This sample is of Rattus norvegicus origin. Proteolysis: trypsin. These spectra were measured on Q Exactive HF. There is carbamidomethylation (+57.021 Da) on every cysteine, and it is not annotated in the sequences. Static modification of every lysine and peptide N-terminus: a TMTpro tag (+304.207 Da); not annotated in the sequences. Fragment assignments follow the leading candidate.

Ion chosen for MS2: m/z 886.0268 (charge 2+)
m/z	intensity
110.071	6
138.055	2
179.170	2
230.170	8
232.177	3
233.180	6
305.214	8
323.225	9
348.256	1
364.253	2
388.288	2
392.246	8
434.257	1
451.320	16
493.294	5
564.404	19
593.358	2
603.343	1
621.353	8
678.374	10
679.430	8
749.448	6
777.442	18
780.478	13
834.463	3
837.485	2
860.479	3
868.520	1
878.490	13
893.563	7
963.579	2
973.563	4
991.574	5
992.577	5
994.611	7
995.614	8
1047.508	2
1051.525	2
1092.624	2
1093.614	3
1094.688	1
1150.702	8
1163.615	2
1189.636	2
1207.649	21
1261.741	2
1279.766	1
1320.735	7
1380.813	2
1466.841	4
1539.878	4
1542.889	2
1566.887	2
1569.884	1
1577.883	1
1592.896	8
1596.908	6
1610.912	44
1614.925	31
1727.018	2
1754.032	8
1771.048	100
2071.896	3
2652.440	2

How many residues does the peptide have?
The peptide has 11 residues.

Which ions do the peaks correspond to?
m/z 305.21: cleaved tag
m/z 364.25: a1
m/z 392.25: b1
m/z 451.32: y1
m/z 493.29: b2
m/z 564.40: y2
m/z 593.36: a3
m/z 603.34: b3-H2O
m/z 621.35: b3
m/z 678.37: b4
m/z 679.43: y3
m/z 749.45: a5
m/z 777.44: b5
m/z 780.48: y4
m/z 860.48: b6-H2O
m/z 878.49: b6
m/z 893.56: y5
m/z 963.58: a7
m/z 973.56: b7-H2O
m/z 991.57: b7
m/z 992.58: b7 M+1
m/z 994.61: y6
m/z 995.61: y6 M+1
m/z 1092.62: b8
m/z 1150.70: y8
m/z 1189.64: b9-H2O
m/z 1207.65: b9
m/z 1261.74: y9-NH3
m/z 1320.74: b10
m/z 1771.05: p

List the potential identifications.
STQGVTLTDLK (prob. 0.99)

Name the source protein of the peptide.
Protein phosphatase 1 regulatory subunit (Ppp1r12c, A0A0G2K4R1), residues 560 to 570.

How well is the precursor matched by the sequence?
Expected m/z 886.0265; deviation +0.4 ppm.

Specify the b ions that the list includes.
b1, b2, b3, b4, b5, b6, b7, b8, b9 and b10.

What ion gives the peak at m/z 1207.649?
mz=1207.649; ion=b9; description=the first 9 residues (STQGVTLTD), charge 1+